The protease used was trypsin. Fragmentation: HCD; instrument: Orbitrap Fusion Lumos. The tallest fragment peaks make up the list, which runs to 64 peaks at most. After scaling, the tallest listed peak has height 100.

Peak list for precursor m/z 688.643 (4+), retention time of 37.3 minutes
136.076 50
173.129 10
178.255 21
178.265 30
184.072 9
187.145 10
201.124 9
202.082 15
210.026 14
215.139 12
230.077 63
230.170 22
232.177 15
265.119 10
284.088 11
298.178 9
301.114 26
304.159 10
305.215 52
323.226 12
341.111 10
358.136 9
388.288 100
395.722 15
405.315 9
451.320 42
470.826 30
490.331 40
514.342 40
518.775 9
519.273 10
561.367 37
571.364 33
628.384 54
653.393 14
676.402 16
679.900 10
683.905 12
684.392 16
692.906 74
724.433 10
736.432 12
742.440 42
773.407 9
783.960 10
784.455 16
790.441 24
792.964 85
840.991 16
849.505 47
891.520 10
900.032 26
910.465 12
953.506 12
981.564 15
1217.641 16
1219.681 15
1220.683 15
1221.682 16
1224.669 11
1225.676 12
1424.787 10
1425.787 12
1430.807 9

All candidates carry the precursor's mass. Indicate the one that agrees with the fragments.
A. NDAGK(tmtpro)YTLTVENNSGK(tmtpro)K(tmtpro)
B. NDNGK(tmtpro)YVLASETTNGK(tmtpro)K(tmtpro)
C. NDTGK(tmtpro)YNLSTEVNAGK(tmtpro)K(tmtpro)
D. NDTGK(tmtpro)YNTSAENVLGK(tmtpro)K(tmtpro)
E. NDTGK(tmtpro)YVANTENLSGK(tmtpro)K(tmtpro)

A. The number of matched b and y ions is 17 for A, 3 for B, 3 for C, 3 for D and 4 for E.

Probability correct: 99%
Assignments:
- 136.076: imm. Y
- 173.129: int TV-28
- 187.145: int TL-28
- 201.124: int TV
- 202.082: a2
- 215.139: int TL
- 230.077: b2
- 265.119: int YT
- 284.088: b3-17
- 301.114: b3
- 305.215: tag ion
- 341.111: b4-17
- 358.136: b4
- 395.722: b5^2
- 451.320: y1
- 470.826: y3^2
- 490.331: int GK(tmtpro)
- 514.342: y4^2
- 518.775: b7-18^2
- 519.273: b7-18^2 M+1
- 561.367: int AGK(tmtpro)
- 571.364: y5^2
- 628.384: y6^2
- 653.393: int GK(tmtpro)Y
- 683.905: y7-18^2
- 684.392: precursor-17^4
- 692.906: y7^2
- 724.433: int AGK(tmtpro)Y
- 742.440: y8^2
- 773.407: b5-17
- 783.960: y9-18^2
- 784.455: y9-17^2
- 790.441: b5
- 792.964: y9^2
- 840.991: y10-17^2
- 849.505: y10^2
- 891.520: y11-17^2
- 900.032: y11^2
- 953.506: b6
- 981.564: y12^2